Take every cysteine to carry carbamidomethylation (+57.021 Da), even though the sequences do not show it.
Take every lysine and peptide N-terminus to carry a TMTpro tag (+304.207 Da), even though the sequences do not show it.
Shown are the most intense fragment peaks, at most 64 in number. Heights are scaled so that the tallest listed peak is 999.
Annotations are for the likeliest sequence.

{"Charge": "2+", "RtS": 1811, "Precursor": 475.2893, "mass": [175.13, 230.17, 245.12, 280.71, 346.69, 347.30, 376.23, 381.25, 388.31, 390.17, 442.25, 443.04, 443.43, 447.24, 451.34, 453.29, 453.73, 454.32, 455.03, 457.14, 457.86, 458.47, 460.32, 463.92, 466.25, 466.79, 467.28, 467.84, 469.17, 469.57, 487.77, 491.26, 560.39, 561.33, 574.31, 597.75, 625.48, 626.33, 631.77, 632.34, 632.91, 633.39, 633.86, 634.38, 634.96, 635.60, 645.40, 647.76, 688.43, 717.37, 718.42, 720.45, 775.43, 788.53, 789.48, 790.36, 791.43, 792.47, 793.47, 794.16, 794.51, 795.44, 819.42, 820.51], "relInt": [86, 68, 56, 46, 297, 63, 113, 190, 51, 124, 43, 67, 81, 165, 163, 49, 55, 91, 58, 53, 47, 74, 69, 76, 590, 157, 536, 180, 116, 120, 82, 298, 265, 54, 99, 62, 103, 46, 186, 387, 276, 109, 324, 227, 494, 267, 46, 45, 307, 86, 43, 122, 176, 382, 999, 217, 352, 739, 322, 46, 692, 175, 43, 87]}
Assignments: y1+ +R at 175.13 | y4+ +AGS at 390.17 | y6+ +AL at 574.31 | b1+ +A at 376.23 | b2+ +A at 447.24 | b3+ +L at 560.39 | b5+ +AG at 688.43 | b6+ +S at 775.43 | y2-NH3+ at 245.12 | precursor-H2O++ at 466.25 | b3+ M+1 at 561.33
Sequence: AALAGSR
Chance of being right: 90%
Formula: C34[13C]7H73N11[15N]2O12
Precursor mass error: -3.9 ppm
Matched intensity: 17%
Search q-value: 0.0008
Organism: Homo sapiens
Observed mass: 948.564 Da
Stretches of unproven order: A4-G5

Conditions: Taxon: Homo sapiens. Experimental condition: material: cultured cells; mixed conditions: mesothelioma patient-derived cell lines 7T, 8T, 13T and healthy primary control cells. Digestion was done with trypsin. Spectra were recorded on Orbitrap Fusion Lumos using CID fragmentation. MS2 resolution: low (0.5 m/z tolerance).